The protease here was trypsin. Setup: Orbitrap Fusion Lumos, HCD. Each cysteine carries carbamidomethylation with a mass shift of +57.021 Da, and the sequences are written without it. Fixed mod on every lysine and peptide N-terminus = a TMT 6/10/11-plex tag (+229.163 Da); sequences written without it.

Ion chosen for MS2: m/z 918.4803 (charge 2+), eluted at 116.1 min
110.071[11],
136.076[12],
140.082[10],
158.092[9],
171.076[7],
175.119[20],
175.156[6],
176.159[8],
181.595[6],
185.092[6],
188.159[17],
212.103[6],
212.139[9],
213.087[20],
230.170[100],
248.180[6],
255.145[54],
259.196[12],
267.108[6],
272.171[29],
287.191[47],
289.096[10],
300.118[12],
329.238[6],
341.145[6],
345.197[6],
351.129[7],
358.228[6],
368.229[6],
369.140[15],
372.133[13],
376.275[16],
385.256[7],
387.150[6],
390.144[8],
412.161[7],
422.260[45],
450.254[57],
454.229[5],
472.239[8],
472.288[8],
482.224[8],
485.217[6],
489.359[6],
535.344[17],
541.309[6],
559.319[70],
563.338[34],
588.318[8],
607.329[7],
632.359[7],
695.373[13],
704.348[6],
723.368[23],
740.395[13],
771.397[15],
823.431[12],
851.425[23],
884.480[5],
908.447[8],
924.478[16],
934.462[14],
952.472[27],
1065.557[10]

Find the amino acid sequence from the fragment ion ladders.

At charge 2+, a precursor m/z of 918.4803 gives a neutral mass of 1834.946 Da.

Reading from the C-terminal end, the y series starts at water plus a proton (19.018):
y1 175.119: +156.101 = R
y2 272.171: +97.052 = P
y3 385.256: +113.085 = L/I
y4 472.288: +87.032 = S
y5 559.319: +87.031 = S
y7 771.397: +212.078 = a gap that fits D + P (order open)
y8 884.480: +113.083 = L/I
Mass difference, last y ion to MH+: 951.47 = a gap of unknown composition

b fragments, read from the N-terminus, starting with one proton (1.007):
b1 287.191: +286.184 = G with the terminal +229.16
b2 450.254: +163.063 = Y
b3 563.338: +113.084 = L/I
b4 723.368: +160.030 = C(+57.02)
b5 851.425: +128.057 = Q
b6 952.472: +101.047 = T
b7 1065.557: +113.085 = L/I

So far the sequence reads GYLCQTL[212.078 Da]SSLPR, with masses in place of the unread parts. L = Leu or Ile.

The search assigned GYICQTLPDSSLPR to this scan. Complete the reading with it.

212.078 Da is PD, whose residues add up to 212.080.
The peptide's calculated mass is 1834.945 Da.

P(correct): 0.99
Labelled peaks: imm Y (136.076), y1-NH3 (158.092), y1 (175.119), internal PD-CO (185.092), internal PD (213.087), cleaved tag (230.170), y2-NH3 (255.145), a1 (259.196), y2 (272.171), b1 (287.191), internal CQ (289.096), internal PDS (300.118), y3-NH3 (368.229), internal CQT-H2O (372.133), y3 (385.256), internal PDSS (387.150), internal CQT (390.144), a2 (422.260), b2 (450.254), y4 (472.288), a3 (535.344), y5-H2O (541.309), y5 (559.319), b3 (563.338), a4 (695.373), b4 (723.368), y7 (771.397), a5 (823.431), b5 (851.425), y8 (884.480), a6 (924.478), b6-H2O (934.462), b6 (952.472), b7 (1065.557)